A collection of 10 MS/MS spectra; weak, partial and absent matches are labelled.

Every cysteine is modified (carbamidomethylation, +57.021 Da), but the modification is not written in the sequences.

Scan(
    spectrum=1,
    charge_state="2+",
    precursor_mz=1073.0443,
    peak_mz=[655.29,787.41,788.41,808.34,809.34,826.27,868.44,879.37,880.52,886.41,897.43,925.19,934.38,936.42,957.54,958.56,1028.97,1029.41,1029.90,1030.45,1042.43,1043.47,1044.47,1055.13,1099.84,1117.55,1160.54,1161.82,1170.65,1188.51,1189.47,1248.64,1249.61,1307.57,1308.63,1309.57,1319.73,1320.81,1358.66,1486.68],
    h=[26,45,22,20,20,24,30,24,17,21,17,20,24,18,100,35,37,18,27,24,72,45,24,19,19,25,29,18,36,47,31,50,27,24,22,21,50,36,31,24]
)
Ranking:
#1 SINPDEAVAYGAAVQGAILTGQ, high
Fragment assignments:
787.41	y8
788.41	y8 iso1
808.34	b8-18
809.34	b8-17
826.27	b8
868.44	y9-18
879.37	b9-18
880.52	b9-18 iso1
886.41	y9
897.43	b9
957.54	y10
958.56	y10 iso1
1042.43	b10-18
1043.47	b10-18 iso1
1117.55	b11
1160.54	a12
1188.51	b12
1189.47	b12 iso1
1248.64	y13
1249.61	y13 iso1
1319.73	y14
1320.81	y14 iso1
1358.66	b14
1486.68	b15

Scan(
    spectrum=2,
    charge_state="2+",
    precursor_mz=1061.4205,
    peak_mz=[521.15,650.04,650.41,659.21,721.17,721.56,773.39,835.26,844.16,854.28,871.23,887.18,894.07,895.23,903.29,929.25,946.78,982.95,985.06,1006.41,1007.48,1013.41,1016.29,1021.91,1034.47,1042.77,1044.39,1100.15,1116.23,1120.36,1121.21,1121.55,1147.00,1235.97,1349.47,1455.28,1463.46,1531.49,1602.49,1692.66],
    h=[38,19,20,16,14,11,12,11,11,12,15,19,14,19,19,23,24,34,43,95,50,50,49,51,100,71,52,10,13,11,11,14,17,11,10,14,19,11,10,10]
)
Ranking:
#1 NDSNNNNNNN(deam)GNNAESGETK, high
Fragment assignments:
521.15	y5
650.41	y6
659.21	b6
721.17	y7
773.39	b7
835.26	y8
887.18	b8
903.29	y17^2
946.78	y18^2
1006.41	y10
1007.48	y10 iso1
1116.23	b10
1121.55	y11
1349.47	y13
1463.46	y14

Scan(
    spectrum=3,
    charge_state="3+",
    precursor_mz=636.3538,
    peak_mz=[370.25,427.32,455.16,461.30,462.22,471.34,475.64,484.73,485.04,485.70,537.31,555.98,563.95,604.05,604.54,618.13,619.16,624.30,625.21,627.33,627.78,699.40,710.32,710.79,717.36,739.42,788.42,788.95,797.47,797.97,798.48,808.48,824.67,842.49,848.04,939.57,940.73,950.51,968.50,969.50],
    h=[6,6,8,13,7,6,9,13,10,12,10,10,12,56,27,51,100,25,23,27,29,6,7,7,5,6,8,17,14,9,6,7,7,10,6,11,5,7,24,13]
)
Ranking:
#1 ISLPSIQSLPTAETVTIH, high
Fragment assignments:
370.25	y3
461.30	b9-18^2
484.73	y9^2
699.40	y6
710.79	b14-18^2
739.42	b7
788.42	y15-18^2
797.47	y15^2
808.48	b8-18
939.57	b9
940.73	b9 iso1
950.51	y9-18
968.50	y9
969.50	y9 iso1

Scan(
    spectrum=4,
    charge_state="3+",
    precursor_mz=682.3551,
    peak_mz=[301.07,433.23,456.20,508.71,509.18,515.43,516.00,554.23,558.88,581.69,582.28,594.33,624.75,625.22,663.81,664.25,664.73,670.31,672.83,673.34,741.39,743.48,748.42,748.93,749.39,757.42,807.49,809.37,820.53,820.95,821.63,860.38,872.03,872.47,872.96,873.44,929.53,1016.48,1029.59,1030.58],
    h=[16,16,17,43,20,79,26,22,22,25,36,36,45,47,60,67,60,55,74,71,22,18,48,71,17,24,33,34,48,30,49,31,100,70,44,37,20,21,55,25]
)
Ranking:
#1 NSNINTLTASPDGTLIASAGK, high
Fragment assignments:
433.23	y5
508.71	b10^2
515.43	y11^2
558.88	y12^2
594.33	y13^2
741.39	b15-18^2
743.48	y8-17 or y16-17^2
757.42	b7
809.37	y17^2
929.53	b9
1016.48	b10
1029.59	y11
1030.58	y11 iso1

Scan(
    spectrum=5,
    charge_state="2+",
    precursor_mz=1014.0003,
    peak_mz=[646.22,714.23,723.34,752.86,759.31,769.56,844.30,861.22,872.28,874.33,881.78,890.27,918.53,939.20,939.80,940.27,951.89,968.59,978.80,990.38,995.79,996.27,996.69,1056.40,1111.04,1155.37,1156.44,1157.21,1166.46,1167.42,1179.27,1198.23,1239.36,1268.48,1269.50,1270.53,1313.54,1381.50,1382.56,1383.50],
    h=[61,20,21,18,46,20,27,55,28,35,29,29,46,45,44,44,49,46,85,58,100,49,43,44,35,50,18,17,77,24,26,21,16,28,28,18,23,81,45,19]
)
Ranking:
#1 AVANETGAFFFLINGPEVM, high
Fragment assignments:
646.22	y6
714.23	b8
759.31	y7
844.30	b9-17
861.22	b9
872.28	y8
1155.37	b11
1156.44	b11 iso1
1166.46	y10
1167.42	y10 iso1
1268.48	b12
1313.54	y11
1381.50	b13
1382.56	b13 iso1

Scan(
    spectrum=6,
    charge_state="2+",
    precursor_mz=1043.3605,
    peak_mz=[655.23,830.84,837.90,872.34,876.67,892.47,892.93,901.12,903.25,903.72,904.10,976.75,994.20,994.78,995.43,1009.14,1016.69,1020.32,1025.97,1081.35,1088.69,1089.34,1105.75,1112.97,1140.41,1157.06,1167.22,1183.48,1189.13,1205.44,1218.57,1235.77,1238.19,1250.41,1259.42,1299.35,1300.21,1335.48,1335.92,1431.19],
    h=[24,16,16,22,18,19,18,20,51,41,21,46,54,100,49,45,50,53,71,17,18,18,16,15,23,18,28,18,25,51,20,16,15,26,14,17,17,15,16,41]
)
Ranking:
#1 EEEAAEES(ph)DDDMGFGLFD, very low
Fragment assignments:
655.23	y6
901.12	y8
994.78	precursor-98^2
1167.22	b10-18
1300.21	b11
1431.19	b12

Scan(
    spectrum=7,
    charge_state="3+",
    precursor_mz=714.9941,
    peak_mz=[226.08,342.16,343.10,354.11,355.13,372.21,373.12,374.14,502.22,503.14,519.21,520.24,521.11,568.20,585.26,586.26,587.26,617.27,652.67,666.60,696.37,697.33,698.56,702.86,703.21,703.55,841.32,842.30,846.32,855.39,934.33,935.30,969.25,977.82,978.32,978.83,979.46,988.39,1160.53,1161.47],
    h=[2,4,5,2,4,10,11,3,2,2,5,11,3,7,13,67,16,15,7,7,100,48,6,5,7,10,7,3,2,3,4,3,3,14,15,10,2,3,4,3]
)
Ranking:
#1 STSGNTHLGGQDFDTNLLEH, high
Fragment assignments:
343.10	b7^2
520.24	a6
841.32	y7
842.30	y7 iso1
855.39	b9
934.33	y17^2
978.32	y18^2
988.39	y8

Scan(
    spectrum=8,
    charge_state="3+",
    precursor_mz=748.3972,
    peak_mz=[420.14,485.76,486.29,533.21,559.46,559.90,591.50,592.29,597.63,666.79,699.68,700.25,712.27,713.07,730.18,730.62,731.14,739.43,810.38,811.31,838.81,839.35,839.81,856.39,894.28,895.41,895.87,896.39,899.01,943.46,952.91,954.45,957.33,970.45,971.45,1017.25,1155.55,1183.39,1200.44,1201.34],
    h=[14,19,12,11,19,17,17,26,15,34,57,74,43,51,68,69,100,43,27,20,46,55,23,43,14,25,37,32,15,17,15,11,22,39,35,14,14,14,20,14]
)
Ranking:
#1 NGWVTSLATSAGQPNLLLSASR, high
Fragment assignments:
420.14	y4
485.76	y9^2
533.21	y5
856.39	b17^2
894.28	y18^2
943.46	y19^2
970.45	y9
1155.55	y11

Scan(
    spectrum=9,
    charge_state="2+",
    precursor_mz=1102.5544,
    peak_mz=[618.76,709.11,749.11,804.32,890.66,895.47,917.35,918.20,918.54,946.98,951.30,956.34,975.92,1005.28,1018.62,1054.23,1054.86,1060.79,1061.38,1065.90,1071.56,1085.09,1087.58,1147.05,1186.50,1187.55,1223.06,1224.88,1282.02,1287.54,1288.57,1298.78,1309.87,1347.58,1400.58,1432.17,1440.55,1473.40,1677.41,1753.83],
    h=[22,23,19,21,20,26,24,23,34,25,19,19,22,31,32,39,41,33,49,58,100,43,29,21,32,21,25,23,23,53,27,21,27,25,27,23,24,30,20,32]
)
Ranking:
#1 LLYETALLTSGFSLDEPTSF, high
Fragment assignments:
804.32	b7
895.47	y8
917.35	b8
1018.62	b9
1087.58	b10-18
1186.50	y11
1187.55	y11 iso1
1287.54	y12
1288.57	y12 iso1
1309.87	b12
1400.58	y13
1753.83	b16

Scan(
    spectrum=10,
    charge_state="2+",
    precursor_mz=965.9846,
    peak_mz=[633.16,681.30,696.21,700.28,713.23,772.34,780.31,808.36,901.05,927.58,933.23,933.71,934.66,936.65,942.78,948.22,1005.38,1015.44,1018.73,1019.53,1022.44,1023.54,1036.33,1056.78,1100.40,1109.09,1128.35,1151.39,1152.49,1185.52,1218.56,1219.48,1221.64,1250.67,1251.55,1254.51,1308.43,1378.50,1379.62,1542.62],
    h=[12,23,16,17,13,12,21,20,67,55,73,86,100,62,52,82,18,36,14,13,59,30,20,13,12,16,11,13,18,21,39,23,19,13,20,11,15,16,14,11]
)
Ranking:
#1 VIDVDGNPVIEVQYLEE, moderate
Fragment assignments:
681.30	y5
696.21	b7-17
713.23	b7
780.31	y6
1005.38	y8-17 or b10-17
1022.44	y8
1023.54	y8 iso1
1218.56	y10
1219.48	y10 iso1
1250.67	b12

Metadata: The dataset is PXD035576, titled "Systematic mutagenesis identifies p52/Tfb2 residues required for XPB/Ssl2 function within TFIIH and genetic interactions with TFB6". Biological source: Saccharomyces cerevisiae. Proteolysis: trypsin. The mass spectrometer used for acquisition was Orbitrap Eclipse. Fragments were measured at unit resolution, so match them within 0.5 m/z.